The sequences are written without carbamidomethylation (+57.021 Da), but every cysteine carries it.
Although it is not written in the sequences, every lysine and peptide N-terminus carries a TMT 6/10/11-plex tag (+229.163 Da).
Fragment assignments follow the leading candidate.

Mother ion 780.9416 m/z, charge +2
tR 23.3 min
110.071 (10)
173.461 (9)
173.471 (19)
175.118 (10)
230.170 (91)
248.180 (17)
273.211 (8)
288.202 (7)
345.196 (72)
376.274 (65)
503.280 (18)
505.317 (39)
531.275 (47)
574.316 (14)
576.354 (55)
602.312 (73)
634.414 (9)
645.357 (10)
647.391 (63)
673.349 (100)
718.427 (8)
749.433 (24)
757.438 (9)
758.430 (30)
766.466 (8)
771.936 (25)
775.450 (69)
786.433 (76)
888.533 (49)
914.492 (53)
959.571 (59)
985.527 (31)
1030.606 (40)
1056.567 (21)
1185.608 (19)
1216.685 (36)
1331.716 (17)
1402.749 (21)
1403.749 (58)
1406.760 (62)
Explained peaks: y1 376.27; y2 505.32; y3 576.35; y4 647.39; y5 775.45; y6 888.53; y7 959.57; y8 1030.61; y9 1216.69; b1 345.20; b2 531.28; b3 602.31; b4 673.35; b5 786.43; b6 914.49; b7 985.53; b8 1056.57; b9 1185.61; y5-H2O 757.44; y5-NH3 758.43; a2 503.28; a3 574.32; a4 645.36; parent-H2O 2+ 771.94; intact tag 230.17
Ranked matches:
- DWAAIQAAEK	confident
Modifications: only the fixed ones
Elemental formula: C65[13C]8H115N15[15N]2O20
Calculated monoisotopic mass: 1559.8713 Da
Mass error: -1.7 ppm
Intensity explained: 80%
Cleavages seen: 9 of 9
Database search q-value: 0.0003
Protein's organism: Chaetomium thermophilum
Precursor neutral mass: 1559.869 Da

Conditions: The sample material stems from Thermochaetoides thermophila. Sample conditions: strain: CGMCC 3.17990; material: mycelium; medium: CCM medium; time: 3 days growth; temperature: 30, 50 and 55 °C mixed in one TMT set; fraction: 17. Cleavage enzyme: trypsin. The mass spectrometer used was Q Exactive Plus, with HCD as the fragmentation method.